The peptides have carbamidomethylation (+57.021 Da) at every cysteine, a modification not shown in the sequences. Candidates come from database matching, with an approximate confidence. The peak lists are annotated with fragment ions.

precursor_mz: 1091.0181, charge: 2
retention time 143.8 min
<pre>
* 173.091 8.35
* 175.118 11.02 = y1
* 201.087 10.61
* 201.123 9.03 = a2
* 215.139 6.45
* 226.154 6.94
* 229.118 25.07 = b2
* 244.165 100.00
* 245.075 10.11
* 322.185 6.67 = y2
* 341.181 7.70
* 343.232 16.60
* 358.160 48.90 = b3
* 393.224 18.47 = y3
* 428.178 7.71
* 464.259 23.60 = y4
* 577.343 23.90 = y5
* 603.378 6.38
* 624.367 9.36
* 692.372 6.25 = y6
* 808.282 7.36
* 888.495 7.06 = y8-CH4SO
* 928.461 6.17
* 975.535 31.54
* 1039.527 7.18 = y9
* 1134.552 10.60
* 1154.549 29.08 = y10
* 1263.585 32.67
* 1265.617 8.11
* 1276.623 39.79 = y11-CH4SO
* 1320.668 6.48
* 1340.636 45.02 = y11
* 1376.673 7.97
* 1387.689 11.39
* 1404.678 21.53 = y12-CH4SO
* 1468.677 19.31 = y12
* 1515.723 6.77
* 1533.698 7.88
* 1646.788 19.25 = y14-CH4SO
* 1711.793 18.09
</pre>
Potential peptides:
- IDEINQQWDSLM[+15.9949]DLAAFR: confident
Modifications: oxidation on M12; Formula: C95H145N25O32S; Mass error: +0.4 ppm; Share of listed intensity explained: 51%; Protein match: Spectrin beta chain (MEDL_33066, A0A8S3SNE2); Residues: 671-688; Organism: Mytilus edulis

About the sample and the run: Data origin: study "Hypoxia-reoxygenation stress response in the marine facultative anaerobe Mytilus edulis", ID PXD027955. The analysed material came from Mytilus edulis. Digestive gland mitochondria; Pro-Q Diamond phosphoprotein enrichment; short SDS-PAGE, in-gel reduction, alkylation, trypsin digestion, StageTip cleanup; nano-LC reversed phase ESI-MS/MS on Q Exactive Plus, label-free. Sample conditions: material: digestive gland mitochondria; extract: phosphoprotein enrichment; treatment: hypoxia-reoxygenation (10 min anoxia, 15 min reoxygenation). The digest was prepared with trypsin.